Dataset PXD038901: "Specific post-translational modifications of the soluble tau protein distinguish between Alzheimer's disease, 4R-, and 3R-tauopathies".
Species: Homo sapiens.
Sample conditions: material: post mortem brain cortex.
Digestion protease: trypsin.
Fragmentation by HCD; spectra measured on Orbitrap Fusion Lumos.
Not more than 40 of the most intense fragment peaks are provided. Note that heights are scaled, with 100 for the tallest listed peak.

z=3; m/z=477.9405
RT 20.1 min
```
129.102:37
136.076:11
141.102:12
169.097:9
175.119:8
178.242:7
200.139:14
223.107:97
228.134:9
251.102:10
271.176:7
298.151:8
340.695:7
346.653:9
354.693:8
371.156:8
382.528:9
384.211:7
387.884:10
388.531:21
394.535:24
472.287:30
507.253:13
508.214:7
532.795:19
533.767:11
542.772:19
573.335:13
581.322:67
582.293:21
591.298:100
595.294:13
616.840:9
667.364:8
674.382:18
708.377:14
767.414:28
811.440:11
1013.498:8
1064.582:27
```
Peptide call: AKAPPSLPHSASLR
Confidence: fairly high, 90%
PTMs: none
Formula: C63H106N20O18
Precursor error: +0.2 ppm
Share of listed intensity explained: 26%
Bond coverage: 5 of 13
Protein: Ras GTPase-activating protein nGAP (RASAL2, Q9UJF2)
Organism: Homo sapiens
Measured neutral mass: 1430.800 Da
Residues whose order the peaks leave open: A1-K2, P5-L7, P8-L13
Labelled peaks:
y1 175.119
b2 200.139
b3 271.176
y7²⁺ 384.211
y11³⁺ 387.884
y10²⁺ 532.795
y11²⁺ 581.322
y12²⁺ 616.840
y7 767.414
y10 1064.582